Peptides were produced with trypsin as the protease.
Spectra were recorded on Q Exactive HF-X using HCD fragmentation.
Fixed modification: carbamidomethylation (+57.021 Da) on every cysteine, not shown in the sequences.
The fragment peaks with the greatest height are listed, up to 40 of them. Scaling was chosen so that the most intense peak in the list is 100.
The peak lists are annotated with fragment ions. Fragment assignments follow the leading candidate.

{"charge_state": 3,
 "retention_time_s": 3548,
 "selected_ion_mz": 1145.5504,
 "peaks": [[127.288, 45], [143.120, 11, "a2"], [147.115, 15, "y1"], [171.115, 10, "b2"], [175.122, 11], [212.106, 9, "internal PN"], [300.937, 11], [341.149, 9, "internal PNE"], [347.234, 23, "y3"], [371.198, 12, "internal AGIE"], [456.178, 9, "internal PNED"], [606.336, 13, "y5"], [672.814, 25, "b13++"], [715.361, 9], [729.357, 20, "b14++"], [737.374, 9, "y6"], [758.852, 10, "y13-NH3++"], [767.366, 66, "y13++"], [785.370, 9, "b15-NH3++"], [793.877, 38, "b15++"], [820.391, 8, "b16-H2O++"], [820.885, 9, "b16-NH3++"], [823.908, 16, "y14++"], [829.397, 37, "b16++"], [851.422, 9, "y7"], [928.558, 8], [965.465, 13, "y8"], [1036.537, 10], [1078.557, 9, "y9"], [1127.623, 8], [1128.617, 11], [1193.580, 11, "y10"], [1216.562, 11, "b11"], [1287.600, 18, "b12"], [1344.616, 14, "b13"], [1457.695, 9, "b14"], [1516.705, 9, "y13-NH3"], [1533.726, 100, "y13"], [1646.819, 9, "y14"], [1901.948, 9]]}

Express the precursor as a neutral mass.
3433.629 Da, calculated as (m/z − 1.00728) × 3.

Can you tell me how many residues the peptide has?
Residues: 31.

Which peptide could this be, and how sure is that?
1) AVDNAIYHNSMAGIEAMLPNEDLNNMCVTVK (high)

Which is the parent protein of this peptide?
Lin0512 family protein (CNY62_10595, A0A1D2LSB8, Brochothrix thermosphacta), residues 27 to 57 (shared; other genes: 1).